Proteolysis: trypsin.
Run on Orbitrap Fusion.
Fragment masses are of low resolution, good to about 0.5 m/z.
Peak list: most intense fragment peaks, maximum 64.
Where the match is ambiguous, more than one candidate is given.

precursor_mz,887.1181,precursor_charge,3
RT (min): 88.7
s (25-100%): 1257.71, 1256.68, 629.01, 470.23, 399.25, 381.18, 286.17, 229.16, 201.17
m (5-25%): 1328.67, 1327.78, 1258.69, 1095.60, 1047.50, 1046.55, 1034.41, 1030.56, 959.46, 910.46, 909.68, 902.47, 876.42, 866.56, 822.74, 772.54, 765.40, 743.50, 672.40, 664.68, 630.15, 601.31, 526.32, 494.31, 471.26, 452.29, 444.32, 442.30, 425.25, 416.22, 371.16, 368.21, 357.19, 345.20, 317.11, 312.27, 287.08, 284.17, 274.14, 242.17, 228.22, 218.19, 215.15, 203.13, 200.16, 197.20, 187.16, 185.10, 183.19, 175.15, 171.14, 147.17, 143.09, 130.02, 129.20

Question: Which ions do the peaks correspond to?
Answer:
286.17  b3
1256.68  y12
1257.71  y12 isotope
629.01  y12++
470.23  b5
201.17  a2
229.16  b2
381.18  y3
399.25  b4
959.46  y20++
218.19  y2
442.30  a5
902.47  y8
494.31  y4
312.27  y5++
147.17  y1
1046.55  y10
909.68  y19++
822.74  y17++
1095.60  y23++
471.26  b5 isotope
743.50  y15++ or b8
452.29  b5-H2O
200.16  y2-H2O or b4++
765.40  y7
672.40  b7
1327.78  y13
601.31  b6
1328.67  y13 isotope

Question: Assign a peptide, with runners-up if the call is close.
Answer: DLGLAMAAVSSTGASAPLGSHAAEIYAK
Confidence: high
Also possible: none found

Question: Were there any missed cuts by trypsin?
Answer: No missed sites.

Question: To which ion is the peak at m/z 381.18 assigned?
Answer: The ion at m/z 381.18 is y3, corresponding to the last 3 residues (YAK), charge 1+.

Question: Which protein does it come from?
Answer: 3-hydroxyisobutyrate dehydrogenase (mmsB, A0QSJ0), residues 244 to 271.

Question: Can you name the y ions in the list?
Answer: y1, y2, y3, y4, y5, y7, y8, y10, y12, y13, y17, y19, y20 and y23.